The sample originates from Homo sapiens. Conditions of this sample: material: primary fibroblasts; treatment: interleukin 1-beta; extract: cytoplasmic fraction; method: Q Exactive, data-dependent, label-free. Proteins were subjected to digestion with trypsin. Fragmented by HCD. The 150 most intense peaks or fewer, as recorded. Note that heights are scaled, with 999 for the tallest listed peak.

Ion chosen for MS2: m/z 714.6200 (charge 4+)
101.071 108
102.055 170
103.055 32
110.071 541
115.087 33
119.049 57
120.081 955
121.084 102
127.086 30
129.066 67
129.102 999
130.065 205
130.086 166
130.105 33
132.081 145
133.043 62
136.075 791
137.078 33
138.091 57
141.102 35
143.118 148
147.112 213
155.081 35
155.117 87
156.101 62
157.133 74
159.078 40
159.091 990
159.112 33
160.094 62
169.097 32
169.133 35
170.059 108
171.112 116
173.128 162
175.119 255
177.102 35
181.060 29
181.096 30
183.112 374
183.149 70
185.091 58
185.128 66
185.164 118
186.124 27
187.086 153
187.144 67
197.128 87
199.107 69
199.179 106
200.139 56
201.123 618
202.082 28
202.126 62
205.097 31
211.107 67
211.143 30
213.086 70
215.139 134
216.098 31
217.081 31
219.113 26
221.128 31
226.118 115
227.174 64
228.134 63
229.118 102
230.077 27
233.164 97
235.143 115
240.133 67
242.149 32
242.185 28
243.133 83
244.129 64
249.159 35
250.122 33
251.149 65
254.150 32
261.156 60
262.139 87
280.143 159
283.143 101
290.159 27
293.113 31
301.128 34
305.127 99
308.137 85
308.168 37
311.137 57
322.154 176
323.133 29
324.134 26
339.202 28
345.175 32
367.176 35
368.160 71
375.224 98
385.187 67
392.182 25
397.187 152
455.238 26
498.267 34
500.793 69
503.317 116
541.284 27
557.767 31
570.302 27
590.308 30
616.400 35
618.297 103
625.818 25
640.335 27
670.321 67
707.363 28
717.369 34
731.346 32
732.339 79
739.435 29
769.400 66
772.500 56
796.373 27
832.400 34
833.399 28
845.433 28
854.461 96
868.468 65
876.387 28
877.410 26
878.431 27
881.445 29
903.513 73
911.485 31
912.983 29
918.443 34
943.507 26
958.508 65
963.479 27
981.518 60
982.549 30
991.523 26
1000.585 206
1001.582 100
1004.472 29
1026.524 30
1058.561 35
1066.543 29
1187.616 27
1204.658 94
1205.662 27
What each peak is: y1-H2O = 129.102; imm. W = 159.091; imm. F = 120.081; imm. Y = 136.075; a2 = 201.123; imm. H = 110.071; y1 = 147.112; y8 = 1000.585; a1 = 102.055; y1-NH3 = 130.086; b3-H2O = 397.187; int(GL-CO) = 143.118; y4 = 503.317; int(GL) = 171.112; imm. F 13C = 121.084; b2 = 229.118; int(YF-CO) = 283.143; y8 13C = 1001.582; y3 = 375.224; y10 = 1204.658; y2 = 262.139; int(YFG) = 368.160; y8++ = 500.793; int(PT) = 199.107; int(PTW) = 385.187; b2-H2O = 211.107; int(LH) = 251.149; y2-H2O = 244.129; imm. W 13C = 160.094; a2 13C = 202.126; int(YF) = 311.137; int(GLH) = 308.168; int(FG-CO) = 177.102; int(PTW-H2O) = 367.176; y5 = 616.400; int(HY) = 301.128; int(PTWL) = 498.267; y1-H2O 13C = 130.105; imm. Y 13C = 137.078; int(FG) = 205.097; int(PT-H2O) = 181.096; int(DN-CO) = 202.082; int(LK) = 242.185; y10 13C = 1205.662; int(DN) = 230.077; int(KG) = 186.124; int(FGLH) = 455.238
Sequence: EVWYFGLHYVDNKGFPTWLKLDK, probability 0.90
Theoretical neutral mass: 2854.4483 Da
Mass error: +0.9 ppm
Bond coverage: 8 of 22
From protein: Ezrin (EZR, P15311)
Location: 41-63
Protein's organism: Homo sapiens
Order not fixed by the main ion series: E1-V2, W3-K13, G14-F15, P16-W18